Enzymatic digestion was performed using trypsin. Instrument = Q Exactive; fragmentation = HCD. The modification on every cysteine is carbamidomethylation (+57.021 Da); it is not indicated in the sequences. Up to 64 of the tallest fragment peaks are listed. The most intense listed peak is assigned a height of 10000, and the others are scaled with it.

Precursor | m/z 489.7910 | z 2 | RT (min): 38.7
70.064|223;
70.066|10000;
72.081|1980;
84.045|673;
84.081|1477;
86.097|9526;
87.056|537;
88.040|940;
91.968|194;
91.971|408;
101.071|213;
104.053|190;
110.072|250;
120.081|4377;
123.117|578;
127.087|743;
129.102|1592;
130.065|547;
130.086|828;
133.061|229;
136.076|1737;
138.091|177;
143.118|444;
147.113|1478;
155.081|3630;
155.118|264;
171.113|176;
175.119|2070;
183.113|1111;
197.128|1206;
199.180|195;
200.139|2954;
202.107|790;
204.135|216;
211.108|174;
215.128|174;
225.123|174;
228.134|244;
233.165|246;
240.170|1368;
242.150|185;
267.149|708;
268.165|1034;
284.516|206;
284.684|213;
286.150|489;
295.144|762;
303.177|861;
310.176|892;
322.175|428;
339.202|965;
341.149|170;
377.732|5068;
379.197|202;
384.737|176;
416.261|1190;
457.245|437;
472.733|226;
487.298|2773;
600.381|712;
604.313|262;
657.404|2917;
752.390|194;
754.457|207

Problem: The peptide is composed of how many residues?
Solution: The peptide is 9 residues long.

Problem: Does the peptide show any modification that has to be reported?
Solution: Yes. Modification(s): cyclisation to pyroglutamate on the N-terminus.

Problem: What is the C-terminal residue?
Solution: Arginine (R)

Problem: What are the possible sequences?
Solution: [Gln->pyro-Glu]-QLPGLAIQR
Estimated probability: 0.99

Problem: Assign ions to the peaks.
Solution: y1 175.119; y2 303.177; y3 416.261; y4 487.298; y5 600.381; y6 657.404; y7 754.457; y7++ 377.732; b2 225.123; b3 322.175; b4 379.197; y2-NH3 286.150; a1 84.045; a2 197.128; int. PG-CO 127.087; int. GL-CO 143.118; int. PG 155.081; int. GL 171.113; int. IQ 242.150; int. LPG 268.165; int. PGLA 339.202; imm P 70.066; imm L/I 86.097; imm Q 101.071

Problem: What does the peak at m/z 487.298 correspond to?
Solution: Identity of m/z 487.298: y4 - the last 4 residues (AIQR), charge 1+.